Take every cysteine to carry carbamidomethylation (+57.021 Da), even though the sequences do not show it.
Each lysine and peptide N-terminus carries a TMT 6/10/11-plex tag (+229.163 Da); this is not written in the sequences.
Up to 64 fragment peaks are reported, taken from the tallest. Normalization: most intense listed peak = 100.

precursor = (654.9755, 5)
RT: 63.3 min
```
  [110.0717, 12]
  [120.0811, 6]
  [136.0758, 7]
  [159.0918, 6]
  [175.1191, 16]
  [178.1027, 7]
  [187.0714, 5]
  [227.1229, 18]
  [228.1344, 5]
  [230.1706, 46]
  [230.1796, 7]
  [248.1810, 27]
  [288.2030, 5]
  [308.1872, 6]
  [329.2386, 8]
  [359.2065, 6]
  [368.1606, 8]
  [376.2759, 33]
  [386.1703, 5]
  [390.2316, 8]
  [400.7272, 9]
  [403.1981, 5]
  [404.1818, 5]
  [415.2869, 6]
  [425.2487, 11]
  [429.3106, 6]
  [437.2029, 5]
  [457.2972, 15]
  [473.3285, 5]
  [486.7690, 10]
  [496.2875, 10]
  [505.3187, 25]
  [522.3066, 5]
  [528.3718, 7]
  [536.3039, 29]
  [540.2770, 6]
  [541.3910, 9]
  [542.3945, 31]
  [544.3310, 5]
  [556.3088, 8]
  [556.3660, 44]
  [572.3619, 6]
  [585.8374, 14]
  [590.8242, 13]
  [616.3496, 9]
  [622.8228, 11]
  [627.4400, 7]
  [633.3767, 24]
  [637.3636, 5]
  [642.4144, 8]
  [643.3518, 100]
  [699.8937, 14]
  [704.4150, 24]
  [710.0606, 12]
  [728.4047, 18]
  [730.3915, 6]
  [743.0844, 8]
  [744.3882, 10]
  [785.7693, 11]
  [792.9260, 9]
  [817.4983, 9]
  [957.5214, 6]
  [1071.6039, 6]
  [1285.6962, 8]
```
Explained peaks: 376.2759 is y1+ | 505.3187 is y2+ | 633.3767 is y3+ | 704.4150 is y4+ | 817.4983 is y5+ | 400.7272 is b5++ | 486.7690 is b7++ | 1071.6039 is b8+ | 536.3039 is b8++ | 585.8374 is b9++ | 1285.6962 is b10+ | 643.3518 is b10++ | 699.8937 is b11++ | 728.4047 is b12++ | 792.9260 is b13++ | 710.0606 is b16+++ | 743.0844 is b17+++ | 785.7693 is b18+++ | 616.3496 is y3-NH3+ | 308.1872 is y3-H2O++ | 187.0714 is int(EG) | 228.1344 is int(VQ) | 415.2869 is int(GK) | 544.3310 is int(EGK) | 642.4144 is int(GKVQ) | 230.1706 is tag ion
Call: LREGDTAVVDIGEEGKVQVLAQEK (very high, 99%)
Chemical formula: C134[13C]12H247N34[15N]3O46
Calculated monoisotopic mass: 3269.8440 Da
Precursor error: -0.9 ppm
Bond coverage: 16 of 23
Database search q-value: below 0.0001
Precursor neutral mass: 3269.841 Da
Residues whose order the peaks leave open: L1-D5, T6-A7, E14-K16

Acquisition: The sample was taken from Synechococcus elongatus PCC 7942 = FACHB-805. Experimental condition: strain: PCC 7942; method: TMT labelling, nanoLC-MS/MS Q Exactive HF-X, HCD DDA; mixed conditions: uninduced, 2 h induced, 4 h induced degron system (3 replicates each). Enzyme: trypsin.